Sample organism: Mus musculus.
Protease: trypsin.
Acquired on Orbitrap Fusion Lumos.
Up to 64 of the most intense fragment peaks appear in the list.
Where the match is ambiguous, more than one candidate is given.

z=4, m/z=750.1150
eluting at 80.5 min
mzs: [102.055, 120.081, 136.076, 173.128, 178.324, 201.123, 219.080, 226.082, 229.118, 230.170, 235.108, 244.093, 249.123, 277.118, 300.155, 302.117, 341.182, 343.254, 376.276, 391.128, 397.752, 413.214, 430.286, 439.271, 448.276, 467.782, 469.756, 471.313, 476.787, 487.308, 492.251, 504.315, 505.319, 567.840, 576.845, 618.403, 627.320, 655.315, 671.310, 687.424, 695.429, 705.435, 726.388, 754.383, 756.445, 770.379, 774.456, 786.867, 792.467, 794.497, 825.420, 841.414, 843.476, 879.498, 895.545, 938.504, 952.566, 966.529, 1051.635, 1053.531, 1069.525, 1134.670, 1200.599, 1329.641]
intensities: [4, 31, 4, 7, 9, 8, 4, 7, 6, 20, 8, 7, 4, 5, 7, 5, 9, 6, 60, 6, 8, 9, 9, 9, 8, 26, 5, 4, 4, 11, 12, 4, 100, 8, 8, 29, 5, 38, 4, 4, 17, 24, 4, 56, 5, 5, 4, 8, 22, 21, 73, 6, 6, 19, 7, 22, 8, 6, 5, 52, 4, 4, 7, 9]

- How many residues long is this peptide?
  Number of residues: 23.

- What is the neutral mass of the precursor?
  2996.431 Da [(m/z − 1.00728) × 4].

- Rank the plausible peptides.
  #1 (tmt)-LC(mmts)YVALDFEQEMATAASSSSLEK(tmt) 99%

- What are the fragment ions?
  376.276 -> y1, 505.319 -> y2, 618.403 -> y3, 705.435 -> y4, 792.467 -> y5, 879.498 -> y6, 966.529 -> y7, 343.254 -> b1, 492.251 -> b2, 655.315 -> b3, 754.383 -> b4, 825.420 -> b5, 938.504 -> b6, 1053.531 -> b7, 1200.599 -> b8, 1329.641 -> b9, 487.308 -> y2-H2O, 687.424 -> y4-H2O, 774.456 -> y5-H2O, 627.320 -> a3, 726.388 -> a4, 173.128 -> internal-SL-CO, 201.123 -> internal-SL, 229.118 -> internal-LD, 249.123 -> internal-FE-CO, 277.118 -> internal-FE, 300.155 -> internal-ALD, 102.055 -> imm. E, 120.081 -> imm. F, 136.076 -> imm. Y, 230.170 -> cleaved tag

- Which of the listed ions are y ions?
  y1, y2, y3, y4, y5, y6 and y7.

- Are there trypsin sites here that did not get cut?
  No missed cleavages.

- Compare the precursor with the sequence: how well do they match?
  Calculated m/z 750.1219 implies an error of -9.3 ppm.

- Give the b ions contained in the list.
  b1, b2, b3, b4, b5, b6, b7, b8 and b9.